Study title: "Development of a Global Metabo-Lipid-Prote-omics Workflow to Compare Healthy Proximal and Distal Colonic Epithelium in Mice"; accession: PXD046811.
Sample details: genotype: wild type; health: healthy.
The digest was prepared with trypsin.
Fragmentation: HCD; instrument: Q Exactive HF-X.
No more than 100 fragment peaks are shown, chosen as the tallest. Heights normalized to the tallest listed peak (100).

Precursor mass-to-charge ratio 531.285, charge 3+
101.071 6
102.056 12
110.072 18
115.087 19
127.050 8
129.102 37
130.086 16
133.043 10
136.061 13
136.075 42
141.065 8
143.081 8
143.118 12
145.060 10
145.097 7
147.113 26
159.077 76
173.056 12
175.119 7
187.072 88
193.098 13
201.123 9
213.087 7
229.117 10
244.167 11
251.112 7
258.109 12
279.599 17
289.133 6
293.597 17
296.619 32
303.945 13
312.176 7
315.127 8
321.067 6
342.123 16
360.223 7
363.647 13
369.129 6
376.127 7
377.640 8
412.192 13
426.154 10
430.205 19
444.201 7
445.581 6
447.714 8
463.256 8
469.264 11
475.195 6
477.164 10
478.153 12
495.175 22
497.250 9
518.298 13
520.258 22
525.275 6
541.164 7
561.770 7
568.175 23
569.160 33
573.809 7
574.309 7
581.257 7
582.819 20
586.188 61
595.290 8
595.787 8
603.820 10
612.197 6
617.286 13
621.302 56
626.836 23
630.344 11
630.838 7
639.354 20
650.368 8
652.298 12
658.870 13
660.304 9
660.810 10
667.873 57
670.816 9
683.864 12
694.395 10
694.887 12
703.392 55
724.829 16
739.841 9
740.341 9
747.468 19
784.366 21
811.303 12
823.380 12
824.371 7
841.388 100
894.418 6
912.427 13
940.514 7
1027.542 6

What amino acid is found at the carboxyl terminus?
K, that is, lysine.

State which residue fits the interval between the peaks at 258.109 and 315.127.
Taking the difference yields 57.018, in agreement with glycine (G), residue mass 57.021.

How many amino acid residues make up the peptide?
14 amino acid residues.

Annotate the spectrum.
147.113 → y1 +K
747.468 → y6
518.298 → y8^2+ +C(+57.02)K
582.819 → y9^2+ +E
667.873 → y11^2+ +GL
445.581 → y11^3+
703.392 → y12^2+ +A
469.264 → y12^3+
187.072 → b2 +DA
258.109 → b3 +A
315.127 → b4 +G
129.102 → y1-H2O
130.086 → y1-NH3
573.809 → y9-H2O^2+
574.309 → y9-NH3^2+
658.870 → y11-H2O^2+
159.077 → a2
102.056 → imm. E
110.072 → imm. H
133.043 → imm. C(cam)

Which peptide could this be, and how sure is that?
DAAGLEC(+57.02)KPRPLHK
Certainty: confident, 99%
Close rivals: n/a
Likely interfering peptide: QHC(+57.02)C(+57.02)PAGYTC(+57.02)NVK (3+), giving y3 360.223, b3 426.154, y4 520.258, b4 586.188, y5 621.302, y6 784.366, b7 811.303, y7 841.388, y8 912.427